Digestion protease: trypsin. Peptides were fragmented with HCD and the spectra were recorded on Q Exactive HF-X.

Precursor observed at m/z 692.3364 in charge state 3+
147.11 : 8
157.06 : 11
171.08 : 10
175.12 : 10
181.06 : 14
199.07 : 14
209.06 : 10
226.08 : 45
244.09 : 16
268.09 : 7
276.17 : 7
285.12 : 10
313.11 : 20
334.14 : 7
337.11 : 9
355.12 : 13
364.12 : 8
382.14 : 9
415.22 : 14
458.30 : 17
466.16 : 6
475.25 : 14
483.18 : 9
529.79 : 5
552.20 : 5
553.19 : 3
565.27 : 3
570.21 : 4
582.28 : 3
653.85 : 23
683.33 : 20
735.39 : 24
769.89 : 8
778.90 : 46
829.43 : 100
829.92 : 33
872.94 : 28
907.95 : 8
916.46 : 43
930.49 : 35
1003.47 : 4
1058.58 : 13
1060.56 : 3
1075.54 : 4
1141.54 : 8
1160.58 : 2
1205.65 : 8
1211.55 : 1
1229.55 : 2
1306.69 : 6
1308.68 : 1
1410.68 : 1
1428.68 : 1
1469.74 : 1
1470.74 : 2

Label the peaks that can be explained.
y1: 147.11
y4: 475.25
y7: 829.43
y7 2+: 415.22
y8: 930.49
y9: 1058.58
y9 2+: 529.79
y10: 1205.65
y11: 1306.69
y11 2+: 653.85
y12 2+: 735.39
y13 2+: 778.90
y15 2+: 872.94
y16 2+: 916.46
b2: 244.09
y13-H2O 2+: 769.89
y16-NH3 2+: 907.95
b2-H2O: 226.08
b3-H2O: 313.11
internal PEKAQE: 683.33

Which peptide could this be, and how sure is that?
1. ENSSTSYTFKTPEKAQEK 99%

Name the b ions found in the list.
b2.

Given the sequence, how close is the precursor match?
The expected m/z is 692.3358, making the error +0.9 ppm.